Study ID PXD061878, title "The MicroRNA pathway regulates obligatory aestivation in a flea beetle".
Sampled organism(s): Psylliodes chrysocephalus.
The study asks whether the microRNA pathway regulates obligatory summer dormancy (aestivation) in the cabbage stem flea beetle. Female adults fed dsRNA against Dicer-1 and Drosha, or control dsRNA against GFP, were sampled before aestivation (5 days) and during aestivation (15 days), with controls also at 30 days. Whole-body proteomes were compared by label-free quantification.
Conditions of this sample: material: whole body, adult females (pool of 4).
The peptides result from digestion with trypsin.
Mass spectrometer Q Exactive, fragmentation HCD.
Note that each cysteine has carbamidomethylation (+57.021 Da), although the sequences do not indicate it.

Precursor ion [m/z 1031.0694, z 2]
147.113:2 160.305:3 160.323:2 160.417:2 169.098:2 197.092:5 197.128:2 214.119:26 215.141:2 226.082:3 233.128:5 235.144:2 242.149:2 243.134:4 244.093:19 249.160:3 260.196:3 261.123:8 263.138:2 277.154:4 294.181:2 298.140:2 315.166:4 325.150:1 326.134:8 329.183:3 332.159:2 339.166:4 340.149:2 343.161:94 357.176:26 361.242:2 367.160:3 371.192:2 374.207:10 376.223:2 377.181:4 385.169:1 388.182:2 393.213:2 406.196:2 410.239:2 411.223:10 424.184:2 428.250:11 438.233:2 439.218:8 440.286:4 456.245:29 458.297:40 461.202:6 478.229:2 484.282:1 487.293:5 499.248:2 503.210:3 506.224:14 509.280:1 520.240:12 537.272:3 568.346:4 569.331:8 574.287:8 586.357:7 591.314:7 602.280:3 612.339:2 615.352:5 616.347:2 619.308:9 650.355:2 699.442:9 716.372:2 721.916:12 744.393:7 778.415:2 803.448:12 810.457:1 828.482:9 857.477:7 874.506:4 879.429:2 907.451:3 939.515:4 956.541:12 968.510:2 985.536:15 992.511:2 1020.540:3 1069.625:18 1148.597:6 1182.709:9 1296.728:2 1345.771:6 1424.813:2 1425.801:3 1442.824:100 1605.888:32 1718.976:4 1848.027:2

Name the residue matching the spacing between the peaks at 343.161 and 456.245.
The gap is 113.084, which matches leucine or isoleucine (L/I), residue mass 113.084.

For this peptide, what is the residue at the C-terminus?
K, that is, lysine.

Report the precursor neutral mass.
It is 2060.124 Da, since (m/z − 1.00728) × 2 gives that value.

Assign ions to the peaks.
y1: 147.11
b2-NH3: 197.09
b2: 214.12
int NE-H2O: 226.08
int YP-CO: 233.13
int LQ: 242.15
int EI: 243.13
int NE: 244.09
int IY-CO: 249.16
y2: 260.20
int YP: 261.12
int IY: 277.15
a3: 315.17
b3-H2O: 325.15
b3-NH3: 326.13
int NEI-H2O: 339.17
b3: 343.16
int NEI: 357.18
y3: 361.24
int LQE: 371.19
int IYP: 374.21
int EIY: 406.20
int YPY: 424.18
a4: 428.25
b4-H2O: 438.23
b4-NH3: 439.22
y4-H2O: 440.29
b4: 456.25
y4: 458.30
int PYLL: 487.29
int QELQ: 499.25
int NEIY: 520.24
int IYPY: 537.27
y5-H2O: 568.35
y5-NH3: 569.33
y5: 586.36
a5: 591.31
b5-NH3: 602.28
int PYLLQ: 615.35
b5: 619.31
y6: 699.44
y12++: 721.92
int PYLLQE: 744.39
y13++: 803.45
y7: 828.48
b7: 879.43
y8-NH3: 939.52
y8: 956.54
b8: 992.51
y9: 1069.63
y10: 1182.71
y11: 1345.77
y12-H2O: 1424.81
y12-NH3: 1425.80
y12: 1442.82
y13: 1605.89
y14: 1718.98
y15: 1848.03

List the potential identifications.
VNEIYPYLLQELQPTLK - high

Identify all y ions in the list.
y1, y2, y3, y4, y5, y6, y7, y8, y9, y10, y11, y12, y13, y14 and y15.

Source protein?
Cytochrome c oxidase subunit 5A, mitochondrial (PSYICH_LOCUS12015, A0A9P0GJI6), residues 110 to 126.